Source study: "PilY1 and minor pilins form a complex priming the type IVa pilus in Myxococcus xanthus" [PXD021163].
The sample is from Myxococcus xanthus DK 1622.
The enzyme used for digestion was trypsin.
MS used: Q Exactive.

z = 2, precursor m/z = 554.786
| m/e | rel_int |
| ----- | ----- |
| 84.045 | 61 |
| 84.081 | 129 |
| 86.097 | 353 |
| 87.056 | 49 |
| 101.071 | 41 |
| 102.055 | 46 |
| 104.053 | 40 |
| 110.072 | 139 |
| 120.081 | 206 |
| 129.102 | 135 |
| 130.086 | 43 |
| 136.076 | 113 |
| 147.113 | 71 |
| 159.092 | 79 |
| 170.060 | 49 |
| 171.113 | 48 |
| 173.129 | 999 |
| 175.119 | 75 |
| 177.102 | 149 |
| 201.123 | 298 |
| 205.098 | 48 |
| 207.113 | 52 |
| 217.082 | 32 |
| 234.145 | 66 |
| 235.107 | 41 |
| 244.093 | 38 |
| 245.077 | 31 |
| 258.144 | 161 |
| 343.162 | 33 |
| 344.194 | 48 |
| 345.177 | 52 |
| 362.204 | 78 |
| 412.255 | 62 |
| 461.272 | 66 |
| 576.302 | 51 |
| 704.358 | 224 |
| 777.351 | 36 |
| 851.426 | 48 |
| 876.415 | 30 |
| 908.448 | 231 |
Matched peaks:
ion	m/z
y1	147.113
y2	234.145
y3	362.204
y4	461.272
y5	576.302
y7	704.358
y8	851.426
y9	908.448
b2	201.123
b3	258.144
y1-H2O	129.102
y1-NH3	130.086
y3-H2O	344.194
y3-NH3	345.177
a2	173.129
internal LG	171.113
internal GF-CO	177.102
internal GF	205.098
internal GAD	244.093
internal DVQ	343.162
imm Q-NH3	84.045
imm K-NH3	84.081
imm L/I	86.097
imm Q	101.071
imm F	120.081
Putative IDs:
1. SLGFGADVQSK	very strong, 99%
PTMs: none; Elemental formula: C48H77N13O17; Theoretical neutral mass: 1107.5560 Da; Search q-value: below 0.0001; Protein match: ATP-dependent Clp protease ATP-binding subunit ClpX (clpX, Q9X5N1); Residues: 267-277; Organism: Myxococcus xanthus; Observed mass: 1107.557 Da; Order not shown by the fragments: S1-L2, G5-A6